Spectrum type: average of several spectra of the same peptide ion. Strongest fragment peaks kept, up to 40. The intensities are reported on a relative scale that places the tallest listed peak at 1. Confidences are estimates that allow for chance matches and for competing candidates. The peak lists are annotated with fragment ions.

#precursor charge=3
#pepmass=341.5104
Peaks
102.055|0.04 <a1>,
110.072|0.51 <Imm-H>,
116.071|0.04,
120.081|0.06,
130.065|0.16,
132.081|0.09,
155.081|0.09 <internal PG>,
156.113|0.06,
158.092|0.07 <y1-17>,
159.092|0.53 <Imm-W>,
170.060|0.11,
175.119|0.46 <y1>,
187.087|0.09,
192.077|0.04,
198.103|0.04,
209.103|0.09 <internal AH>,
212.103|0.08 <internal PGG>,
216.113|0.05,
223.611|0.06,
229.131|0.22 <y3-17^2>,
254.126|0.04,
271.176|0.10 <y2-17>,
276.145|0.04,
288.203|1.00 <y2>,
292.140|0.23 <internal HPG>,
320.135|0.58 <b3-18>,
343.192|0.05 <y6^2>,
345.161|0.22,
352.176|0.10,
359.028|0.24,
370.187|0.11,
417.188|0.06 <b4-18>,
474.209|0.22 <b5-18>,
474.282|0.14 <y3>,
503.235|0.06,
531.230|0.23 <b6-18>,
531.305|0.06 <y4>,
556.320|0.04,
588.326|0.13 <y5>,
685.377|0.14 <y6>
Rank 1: EAHPGGWLR (confident)
PTMs: none; Theoretical neutral mass: 1021.5094 Da; Bond coverage: 6 of 8; Protein's organism: Escherichia coli; Order not fixed by the main ion series: E1-H3

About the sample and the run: The sample originates from Escherichia coli. The spectra were recorded with HCD fragmentation.